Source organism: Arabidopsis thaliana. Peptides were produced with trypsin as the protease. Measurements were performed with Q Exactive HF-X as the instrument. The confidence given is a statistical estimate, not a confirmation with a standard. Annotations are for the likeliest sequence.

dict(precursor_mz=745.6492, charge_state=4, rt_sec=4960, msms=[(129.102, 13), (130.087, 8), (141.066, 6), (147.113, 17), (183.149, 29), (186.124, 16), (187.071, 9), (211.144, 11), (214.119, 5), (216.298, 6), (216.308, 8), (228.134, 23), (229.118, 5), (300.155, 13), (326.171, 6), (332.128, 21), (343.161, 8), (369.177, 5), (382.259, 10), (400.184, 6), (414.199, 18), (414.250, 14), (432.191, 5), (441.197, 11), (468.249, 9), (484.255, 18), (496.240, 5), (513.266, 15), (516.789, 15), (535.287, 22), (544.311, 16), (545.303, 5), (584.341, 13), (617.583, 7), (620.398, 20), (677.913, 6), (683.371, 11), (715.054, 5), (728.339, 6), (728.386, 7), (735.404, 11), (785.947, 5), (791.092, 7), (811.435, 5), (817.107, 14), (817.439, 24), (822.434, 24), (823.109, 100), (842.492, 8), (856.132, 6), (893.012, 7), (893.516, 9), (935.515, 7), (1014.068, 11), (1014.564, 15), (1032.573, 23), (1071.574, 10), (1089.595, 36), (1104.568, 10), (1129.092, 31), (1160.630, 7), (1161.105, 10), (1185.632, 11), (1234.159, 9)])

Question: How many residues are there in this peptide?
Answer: 27 residues in total.

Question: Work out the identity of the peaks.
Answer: y1 at 147.113, y11 2+ at 620.398, y12 2+ at 677.913, y14 2+ at 785.947, y15 2+ at 842.492, y16 2+ at 893.012, y18 2+ at 1014.068, y19 2+ at 1071.574, y20 2+ at 1129.092, y21 2+ at 1185.632, y22 2+ at 1234.159, y22 3+ at 823.109, y23 3+ at 856.132, b2 at 187.071, b3 at 300.155, b4 at 414.199, b5 at 513.266, y1-H2O at 129.102, y1-NH3 at 130.087, b5-NH3 at 496.240, int PLD at 326.171, int DLN at 343.161, int PLDD at 441.197, y16 2+ 13C at 893.516, y18 2+ 13C at 1014.564

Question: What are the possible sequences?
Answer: ADLNVPLDDNQTITDDTRIRAAIPTIK
Probability: 99%

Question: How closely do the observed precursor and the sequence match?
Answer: The error is +0.1 ppm relative to the theoretical m/z of 745.6491.

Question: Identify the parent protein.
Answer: Phosphoglycerate kinase 1, chloroplastic (PGK1, Q9LD57), residues 99 to 125.

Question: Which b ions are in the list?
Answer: b2, b3, b4 and b5.